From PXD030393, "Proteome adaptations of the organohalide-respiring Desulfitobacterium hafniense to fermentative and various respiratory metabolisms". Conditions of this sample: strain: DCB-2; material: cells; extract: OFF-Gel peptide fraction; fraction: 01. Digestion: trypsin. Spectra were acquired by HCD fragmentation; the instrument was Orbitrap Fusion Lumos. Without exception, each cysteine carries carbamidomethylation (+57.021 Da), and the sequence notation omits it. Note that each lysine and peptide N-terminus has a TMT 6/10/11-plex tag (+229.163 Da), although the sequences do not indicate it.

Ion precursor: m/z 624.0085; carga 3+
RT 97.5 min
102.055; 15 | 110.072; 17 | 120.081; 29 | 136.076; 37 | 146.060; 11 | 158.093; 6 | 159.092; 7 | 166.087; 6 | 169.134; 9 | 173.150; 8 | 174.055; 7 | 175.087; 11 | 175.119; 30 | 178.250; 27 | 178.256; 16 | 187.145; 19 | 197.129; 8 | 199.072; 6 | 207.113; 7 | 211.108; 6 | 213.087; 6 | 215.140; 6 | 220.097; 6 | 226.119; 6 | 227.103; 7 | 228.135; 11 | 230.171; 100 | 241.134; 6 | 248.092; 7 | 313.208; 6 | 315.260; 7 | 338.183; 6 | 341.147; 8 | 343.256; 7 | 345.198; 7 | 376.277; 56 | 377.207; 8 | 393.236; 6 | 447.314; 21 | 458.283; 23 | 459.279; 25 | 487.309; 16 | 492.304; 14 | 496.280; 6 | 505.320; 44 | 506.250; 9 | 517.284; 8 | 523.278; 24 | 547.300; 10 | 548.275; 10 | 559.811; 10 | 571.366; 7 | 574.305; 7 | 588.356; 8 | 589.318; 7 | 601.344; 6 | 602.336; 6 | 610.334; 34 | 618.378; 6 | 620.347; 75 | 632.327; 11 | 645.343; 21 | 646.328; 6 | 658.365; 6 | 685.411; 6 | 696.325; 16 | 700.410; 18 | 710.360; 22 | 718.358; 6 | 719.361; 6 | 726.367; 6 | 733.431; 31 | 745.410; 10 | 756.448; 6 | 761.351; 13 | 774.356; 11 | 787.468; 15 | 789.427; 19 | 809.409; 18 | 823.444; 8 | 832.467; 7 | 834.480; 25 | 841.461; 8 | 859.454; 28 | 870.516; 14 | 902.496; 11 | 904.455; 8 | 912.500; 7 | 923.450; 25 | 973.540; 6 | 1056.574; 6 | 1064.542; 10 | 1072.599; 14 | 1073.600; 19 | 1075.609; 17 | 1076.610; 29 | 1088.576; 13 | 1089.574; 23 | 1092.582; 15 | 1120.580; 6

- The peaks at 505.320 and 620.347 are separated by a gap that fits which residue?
  Gap 115.027: aspartate (D), residue mass 115.027.

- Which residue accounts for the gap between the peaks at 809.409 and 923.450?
  Observed 114.041, residue mass 114.043, matched to asparagine (N).

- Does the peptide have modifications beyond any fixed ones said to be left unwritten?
  Yes (oxidation on M1 and oxidation to kynurenine on W3).

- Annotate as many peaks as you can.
  cleaved tag 230.171
y3 620.347
y1 376.277
y2 505.320
y4 733.431
b5-CH4SO 859.454
b5 923.450
y5 834.480
b4 809.409
b3 696.325
y2-H2O 487.309
immonium E 102.055
b3-CH4SO 632.327
b4-CH4SO 745.410
b2 506.250
b1 377.207
immonium W 159.092
y3-H2O 602.336

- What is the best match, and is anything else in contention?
  M[Oxidation]EW[Trp->Kynurenin]LNLTIDEK - 90%

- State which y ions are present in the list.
  y1, y2, y3, y4 and y5.

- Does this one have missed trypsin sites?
  No missed cleavages.

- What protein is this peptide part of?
  Formate dehydrogenase, alpha subunit (Dhaf_1398, B8FNS9), residues 1 to 11.